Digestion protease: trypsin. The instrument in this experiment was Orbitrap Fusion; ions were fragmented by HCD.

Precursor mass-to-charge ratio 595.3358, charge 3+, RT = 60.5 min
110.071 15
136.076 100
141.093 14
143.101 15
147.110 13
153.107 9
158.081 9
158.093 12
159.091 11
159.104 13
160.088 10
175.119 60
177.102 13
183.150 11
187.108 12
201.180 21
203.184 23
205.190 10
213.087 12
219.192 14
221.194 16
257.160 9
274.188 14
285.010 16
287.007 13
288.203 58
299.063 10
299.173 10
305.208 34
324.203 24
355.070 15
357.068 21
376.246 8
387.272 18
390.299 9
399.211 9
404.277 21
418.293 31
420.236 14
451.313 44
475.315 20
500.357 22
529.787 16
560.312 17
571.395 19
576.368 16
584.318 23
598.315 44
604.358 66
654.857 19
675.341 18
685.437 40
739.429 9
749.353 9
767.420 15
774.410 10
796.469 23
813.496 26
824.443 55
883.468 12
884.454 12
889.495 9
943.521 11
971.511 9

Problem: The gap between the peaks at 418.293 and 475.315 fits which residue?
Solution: The observed gap, 57.022, agrees with the residue mass of glycine (G), 57.021.

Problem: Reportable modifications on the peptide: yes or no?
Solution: Yes. On the peptide: an iTRAQ 8-plex tag on the N-terminus.

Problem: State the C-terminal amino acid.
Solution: Arginine, R.

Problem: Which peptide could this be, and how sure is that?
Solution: (itraq8)-LGEYGFQNALIVR
Certainty: very high

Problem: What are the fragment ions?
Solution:
mz,ion
175.119,y1
274.188,y2
387.272,y3
500.357,y4
571.395,y5
685.437,y6
813.496,y7
418.293,b1
475.315,b2
604.358,b3
767.420,b4
824.443,b5
971.511,b6
158.093,y1-NH3
257.160,y2-NH3
796.469,y7-NH3
943.521,y8-NH3
675.341,y12-NH3++
390.299,a1
576.368,a3
739.429,a4
299.173,internal NAL
136.076,imm(Y)

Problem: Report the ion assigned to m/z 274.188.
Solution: Assignment for m/z 274.188: y2, i.e. the last 2 residues (VR), charge 1+.